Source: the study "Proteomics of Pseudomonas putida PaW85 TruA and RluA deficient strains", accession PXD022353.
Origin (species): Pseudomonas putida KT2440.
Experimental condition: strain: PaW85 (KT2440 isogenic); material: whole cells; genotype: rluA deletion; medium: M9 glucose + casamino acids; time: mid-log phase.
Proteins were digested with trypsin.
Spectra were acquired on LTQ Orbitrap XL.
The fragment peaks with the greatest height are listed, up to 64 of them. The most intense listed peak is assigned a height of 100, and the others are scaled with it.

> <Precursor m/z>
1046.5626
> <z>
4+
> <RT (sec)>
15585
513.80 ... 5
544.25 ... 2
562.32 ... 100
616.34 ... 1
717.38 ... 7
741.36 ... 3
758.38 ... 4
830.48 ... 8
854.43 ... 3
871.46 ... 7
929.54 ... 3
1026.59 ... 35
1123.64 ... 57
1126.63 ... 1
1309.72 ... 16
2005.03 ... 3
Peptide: MNINATLIGQSVAFLIFVLFC[+57.0215]MKYVWPPVITALQER
Probability correct: 0.90
Next best: none in contention
Modified residues: carbamidomethylation on C21
Chemical formula: C197H308N46O48S3
Precursor mass error: -0.6 ppm
Intensity explained: 97%
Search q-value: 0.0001
Stretches of unproven order: M1-A5, T6-L7, G9-V25, V29-I30, A32-E35
Assigned peaks: 616.34 is y5 | 717.38 is y6 +T | 929.54 is y8 +VI | 1026.59 is y9 +P | 513.80 is y9(2+) | 1123.64 is y10 +P | 562.32 is y10(2+) | 1309.72 is y11 +W | 544.25 is b5 | 758.38 is b7 +TL | 871.46 is b8 +I | 2005.03 is b35(2+) | 741.36 is b7-17 | 854.43 is b8-17